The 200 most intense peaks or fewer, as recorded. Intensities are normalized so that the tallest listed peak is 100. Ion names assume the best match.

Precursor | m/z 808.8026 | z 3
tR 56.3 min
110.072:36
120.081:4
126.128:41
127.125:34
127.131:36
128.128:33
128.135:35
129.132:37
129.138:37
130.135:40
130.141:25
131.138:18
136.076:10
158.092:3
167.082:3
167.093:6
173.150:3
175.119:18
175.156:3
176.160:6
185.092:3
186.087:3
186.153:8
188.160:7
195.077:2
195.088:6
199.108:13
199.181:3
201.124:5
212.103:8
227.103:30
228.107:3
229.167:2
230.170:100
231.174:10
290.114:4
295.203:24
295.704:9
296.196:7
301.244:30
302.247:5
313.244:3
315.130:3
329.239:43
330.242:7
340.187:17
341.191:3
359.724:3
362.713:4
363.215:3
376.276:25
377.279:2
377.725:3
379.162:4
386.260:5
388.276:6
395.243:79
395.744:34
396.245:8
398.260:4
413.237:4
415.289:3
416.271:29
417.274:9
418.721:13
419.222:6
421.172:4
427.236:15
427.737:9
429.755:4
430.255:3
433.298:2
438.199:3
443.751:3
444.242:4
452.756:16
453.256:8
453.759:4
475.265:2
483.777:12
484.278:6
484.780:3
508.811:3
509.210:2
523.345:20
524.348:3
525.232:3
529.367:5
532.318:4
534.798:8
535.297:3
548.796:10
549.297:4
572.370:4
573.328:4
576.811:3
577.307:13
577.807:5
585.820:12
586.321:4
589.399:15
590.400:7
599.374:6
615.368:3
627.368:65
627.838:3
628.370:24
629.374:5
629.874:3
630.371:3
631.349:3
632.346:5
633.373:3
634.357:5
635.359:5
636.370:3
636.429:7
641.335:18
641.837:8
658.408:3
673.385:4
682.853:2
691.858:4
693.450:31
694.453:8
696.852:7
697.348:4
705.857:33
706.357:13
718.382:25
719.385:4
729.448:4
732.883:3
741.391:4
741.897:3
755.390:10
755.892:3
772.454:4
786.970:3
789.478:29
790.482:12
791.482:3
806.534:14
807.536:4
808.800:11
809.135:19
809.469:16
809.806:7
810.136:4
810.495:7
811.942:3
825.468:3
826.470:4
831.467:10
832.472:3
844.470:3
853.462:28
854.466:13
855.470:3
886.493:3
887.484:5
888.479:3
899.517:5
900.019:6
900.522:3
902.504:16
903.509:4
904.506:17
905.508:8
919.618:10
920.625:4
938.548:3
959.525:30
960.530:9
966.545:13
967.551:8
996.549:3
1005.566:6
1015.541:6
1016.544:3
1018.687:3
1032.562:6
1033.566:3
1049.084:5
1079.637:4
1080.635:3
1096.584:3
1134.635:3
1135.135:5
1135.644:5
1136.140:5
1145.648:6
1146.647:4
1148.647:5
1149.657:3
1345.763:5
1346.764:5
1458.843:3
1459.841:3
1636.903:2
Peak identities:
230.170	intact tag
395.243	y5++
627.368	b4
329.239	b1
126.128	tag reporter
130.135	tag reporter
129.132	tag reporter
129.138	tag reporter
127.131	tag reporter
128.135	tag reporter
395.744	y5++ isotope
127.125	tag reporter
128.128	tag reporter
301.244	a1
416.271	b2
789.478	y5
853.462	b6
130.141	tag reporter
628.370	b4 isotope
295.203	y3++
809.135	parent+++ isotope
131.138	tag reporter
175.119	y1
904.506	y6
340.187	int. PEL
809.469	parent+++ 2nd isotope
452.756	y6++
589.399	y3
966.545	b7
854.466	b6 isotope
790.482	y5 isotope
808.800	parent+++
231.174	intact tag isotope
295.704	y3++ isotope
417.274	b2 isotope
905.508	y6 isotope
396.245	y5++ 2nd isotope
453.256	y6++ isotope
967.551	b7 isotope
809.806	parent+++ 3rd isotope
590.400	y3 isotope
330.242	b1 isotope
900.019	y14++ isotope
388.276	a2
1032.562	y7
1145.648	y8
1015.541	y7-NH3
599.374	a4
1345.763	y10
899.517	y14++
887.484	y6-NH3
1148.647	b9-H2O
1346.764	y10 isotope
302.247	a1 isotope
629.374	b4 2nd isotope
453.759	y6++ 2nd isotope
673.385	y10++
444.242	y6-NH3++
1079.637	b8
1146.647	y8 isotope
572.370	y3-NH3
398.260	b2-H2O
573.328	y8++
772.454	y5-NH3
900.522	y14++ 2nd isotope
855.470	b6 2nd isotope
438.199	int. PNPE
1033.566	y7 isotope
315.130	int. QN(deam)A
825.468	a6
1149.657	b9-H2O isotope
615.368	int. AEGK(tmt)
341.191	int. PEL isotope
1016.544	y7-NH3 isotope
359.724	y4++
443.751	y6-H2O++
888.479	y6-NH3 isotope
1458.843	y11
1459.841	y11 isotope
791.482	y5 2nd isotope
1080.635	b8 isotope
886.493	y6-H2O
996.549	y16-NH3++
938.548	a7
158.092	y1-NH3
Candidate peptides:
1. (tmt)-VSPNPELLSLLQN(deam)AEGK(tmt)R (99%)
Mods: a TMT 6/10/11-plex tag on the N-terminus, deamidation on N13 and a TMT 6/10/11-plex tag on K17; Formula: C101[13C]8H184N26[15N]2O33; Calculated mass: 2423.3790 Da; Order taken from the database: P3-N4, P5-E6, S9-L10, G16-K17

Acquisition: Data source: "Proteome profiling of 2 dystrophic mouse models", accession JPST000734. The specimen is from Mus musculus. Recorded for this sample: strain: C57BL/6 background; material: tibialis anterior muscle; health: mixed: healthy and Duchenne muscular dystrophy models; time: 16 weeks of age; multiplexed genotypes: wild type, mdx, mdx52 (3 mice each); fraction: IEF fraction 54. The sample was digested using trypsin. Peptides were fragmented with HCD and the spectra were recorded on Q Exactive.